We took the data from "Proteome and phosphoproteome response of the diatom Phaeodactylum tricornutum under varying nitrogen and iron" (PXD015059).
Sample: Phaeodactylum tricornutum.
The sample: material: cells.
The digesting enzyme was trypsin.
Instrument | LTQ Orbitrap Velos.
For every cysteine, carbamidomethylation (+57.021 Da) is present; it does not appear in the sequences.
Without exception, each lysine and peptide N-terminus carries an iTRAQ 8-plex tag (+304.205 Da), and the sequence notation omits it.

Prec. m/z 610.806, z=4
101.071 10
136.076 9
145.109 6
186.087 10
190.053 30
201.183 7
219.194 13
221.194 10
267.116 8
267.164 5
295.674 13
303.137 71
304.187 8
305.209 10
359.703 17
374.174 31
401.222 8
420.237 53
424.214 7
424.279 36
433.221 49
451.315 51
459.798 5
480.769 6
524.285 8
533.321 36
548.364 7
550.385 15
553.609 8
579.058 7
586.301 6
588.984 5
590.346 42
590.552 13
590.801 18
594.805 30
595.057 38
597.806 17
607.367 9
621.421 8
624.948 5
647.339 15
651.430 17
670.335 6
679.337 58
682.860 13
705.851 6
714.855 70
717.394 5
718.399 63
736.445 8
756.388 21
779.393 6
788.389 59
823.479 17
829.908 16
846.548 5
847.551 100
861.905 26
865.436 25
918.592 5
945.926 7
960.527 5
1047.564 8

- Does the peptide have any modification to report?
  Affirmative: oxidation on M5 and oxidation on M9.

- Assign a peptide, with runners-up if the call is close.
  DLGQM[Oxidation]FAYM[Oxidation]SHSDAVK
Confidence: confident

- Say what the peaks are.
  {"Q immonium": 101.071, "Y immonium": 136.076, "int. GQ": 186.087, "intact tag": 305.209, "b1": 420.237, "y1": 451.315, "y6(2+)": 480.769, "y7(2+)": 524.285, "b2": 533.321, "y2": 550.385, "b3": 590.346, "p-64(4+)": 594.805, "p-64(4+) M+1": 595.057, "y8(2+)": 597.806, "y3": 621.421, "y9-64(2+)": 647.339, "y9-18(2+)": 670.335, "y9(2+)": 679.337, "y10-64(2+)": 682.860, "y10-18(2+)": 705.851, "y10(2+)": 714.855, "b4": 718.399, "y4": 736.445, "y11-64(2+)": 756.388, "y11(2+)": 788.389, "y5": 823.479, "y12-64(2+)": 829.908, "y12(2+)": 861.905, "b5": 865.436, "y6": 960.527, "y7": 1047.564}